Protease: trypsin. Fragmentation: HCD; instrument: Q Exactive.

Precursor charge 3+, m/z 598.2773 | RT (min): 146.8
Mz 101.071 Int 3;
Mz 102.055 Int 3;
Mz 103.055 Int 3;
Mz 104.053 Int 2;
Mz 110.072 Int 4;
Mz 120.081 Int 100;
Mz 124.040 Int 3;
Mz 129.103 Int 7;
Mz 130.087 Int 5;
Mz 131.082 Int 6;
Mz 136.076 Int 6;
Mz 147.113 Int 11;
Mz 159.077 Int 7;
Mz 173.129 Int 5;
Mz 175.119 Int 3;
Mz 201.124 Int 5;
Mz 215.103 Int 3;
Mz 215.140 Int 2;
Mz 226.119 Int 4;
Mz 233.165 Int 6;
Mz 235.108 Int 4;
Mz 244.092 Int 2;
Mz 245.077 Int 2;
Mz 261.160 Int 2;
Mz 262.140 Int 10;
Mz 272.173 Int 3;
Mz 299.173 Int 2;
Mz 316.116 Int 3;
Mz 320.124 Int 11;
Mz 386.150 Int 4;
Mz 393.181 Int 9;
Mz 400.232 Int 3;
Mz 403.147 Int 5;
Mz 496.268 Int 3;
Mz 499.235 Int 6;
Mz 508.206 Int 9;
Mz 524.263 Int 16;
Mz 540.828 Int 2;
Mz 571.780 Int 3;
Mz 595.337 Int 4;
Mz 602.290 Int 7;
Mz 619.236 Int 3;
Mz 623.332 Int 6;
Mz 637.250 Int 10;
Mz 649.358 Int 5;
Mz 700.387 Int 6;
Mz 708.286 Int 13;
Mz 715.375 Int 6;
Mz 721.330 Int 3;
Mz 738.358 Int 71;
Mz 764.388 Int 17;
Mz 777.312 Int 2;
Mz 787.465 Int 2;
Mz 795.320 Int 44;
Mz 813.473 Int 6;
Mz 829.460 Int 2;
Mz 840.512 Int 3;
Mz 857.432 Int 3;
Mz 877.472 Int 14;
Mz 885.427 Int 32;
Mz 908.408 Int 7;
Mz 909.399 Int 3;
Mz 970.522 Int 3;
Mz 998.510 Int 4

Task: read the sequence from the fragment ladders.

The precursor has m/z 598.2773 and charge 3+, which gives a neutral mass of 1791.810 Da.

Beginning at water plus a proton (19.018), read the y ions from the C-terminus:
y1 147.113: +128.095 = K
y2 262.140: +115.027 = D
y3 393.181: +131.041 = M
y4 508.206: +115.025 = D
y5 637.250: +129.044 = E
y6 708.286: +71.036 = A
y7 795.320: +87.034 = S
y8 908.408: +113.088 = L/I
The last y ion falls 884.41 short of MH+, which corresponds to a gap, left open

Start at 1.007 (a proton) and follow the b series from the N-terminus:
b ion 524.263: +523.256 = a gap, left open
b ion 623.332: +99.069 = V
b ion 738.358: +115.026 = D
b ion 885.427: +147.069 = F
b ion 998.510: +113.083 = L/I

Combined: (523.256 Da)VDFLSAEDMDK. These steps give only the mass of each gap. I and L are not distinguished.

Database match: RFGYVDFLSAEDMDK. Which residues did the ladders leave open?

- RFGY: calculated 523.254, observed 523.256
The whole peptide comes to 1791.814 Da, against 1791.810 measured.

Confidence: 99%
Peak labels:
102.055 → E immonium
104.053 → M immonium
120.081 → F immonium
129.103 → y1-H2O
130.087 → y1-NH3
131.082 → internal-SA-CO
136.076 → Y immonium
147.113 → y1
159.077 → internal-SA
173.129 → internal-LS-CO
201.124 → internal-LS
215.103 → internal-VD
233.165 → internal-FL-CO
245.077 → internal-ED
261.160 → internal-FL
262.140 → y2
316.116 → internal-AED
393.181 → y3
403.147 → internal-SAED
496.268 → a4
508.206 → y4
524.263 → b4
595.337 → a5
619.236 → y5-H2O
623.332 → b5
637.250 → y5
708.286 → y6
721.330 → b6-NH3
738.358 → b6
777.312 → y7-H2O
795.320 → y7
857.432 → a7
885.427 → b7
908.408 → y8
970.522 → a8
998.510 → b8